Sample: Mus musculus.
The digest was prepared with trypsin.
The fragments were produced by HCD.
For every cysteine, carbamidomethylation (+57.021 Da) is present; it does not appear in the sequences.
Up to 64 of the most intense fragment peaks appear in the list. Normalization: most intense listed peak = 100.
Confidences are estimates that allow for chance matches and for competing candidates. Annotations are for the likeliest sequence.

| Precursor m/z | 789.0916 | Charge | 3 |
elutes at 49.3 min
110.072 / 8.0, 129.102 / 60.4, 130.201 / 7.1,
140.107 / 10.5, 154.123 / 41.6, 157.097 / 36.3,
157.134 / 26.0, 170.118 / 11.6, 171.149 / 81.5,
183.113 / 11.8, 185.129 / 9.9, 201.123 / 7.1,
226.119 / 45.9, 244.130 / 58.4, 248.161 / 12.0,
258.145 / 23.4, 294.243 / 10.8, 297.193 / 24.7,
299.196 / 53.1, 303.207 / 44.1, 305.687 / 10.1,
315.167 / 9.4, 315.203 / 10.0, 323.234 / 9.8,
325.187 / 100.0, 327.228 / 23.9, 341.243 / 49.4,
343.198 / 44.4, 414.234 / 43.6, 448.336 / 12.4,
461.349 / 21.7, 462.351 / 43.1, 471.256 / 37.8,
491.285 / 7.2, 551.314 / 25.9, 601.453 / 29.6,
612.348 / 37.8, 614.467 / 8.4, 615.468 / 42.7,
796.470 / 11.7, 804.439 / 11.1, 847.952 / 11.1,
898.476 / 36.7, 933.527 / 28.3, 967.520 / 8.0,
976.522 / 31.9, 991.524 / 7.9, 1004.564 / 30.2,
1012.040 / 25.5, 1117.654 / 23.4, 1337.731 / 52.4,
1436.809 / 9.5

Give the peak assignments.
248.161: y2 +TK | 612.348: y5 +HQV | 796.470: y7 +AI | 933.527: y8 +H | 1004.564: y9 +A | 1117.654: y10 +L | 1337.731: y12 +GY | 1436.809: y13 +V | 804.439: y15++ +GN | 847.952: y16++ +S | 898.476: y17++ +T | 976.522: y19++ +GV | 1012.040: y20++ +A | 157.097: b1 +(carb)-I | 244.130: b2 +S | 343.198: b3 +V | 414.234: b4 +A | 471.256: b5 +G | 967.520: y19-H2O++ | 226.119: b2-H2O | 325.187: b3-H2O | 129.102: a1 | 315.203: a3 | 157.134: internal LA-CO | 183.113: internal VT-H2O | 185.129: internal LA | 201.123: internal VT | 258.145: internal SVA | 315.167: internal SVAG | 110.072: Imm-H

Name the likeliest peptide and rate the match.
(carb)-ISVAGVTSGNVGYLAHAIHQVTK
Probability: 0.90

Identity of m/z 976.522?
m/z 976.522 corresponds to y19++, i.e. the last 19 residues (GVTSGNVGYLAHAIHQVTK), charge 2+.

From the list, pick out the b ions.
b1, b2, b3, b4 and b5.

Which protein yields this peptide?
Aspartate aminotransferase, mitochondrial (Got2, P05202), residues 408 to 430.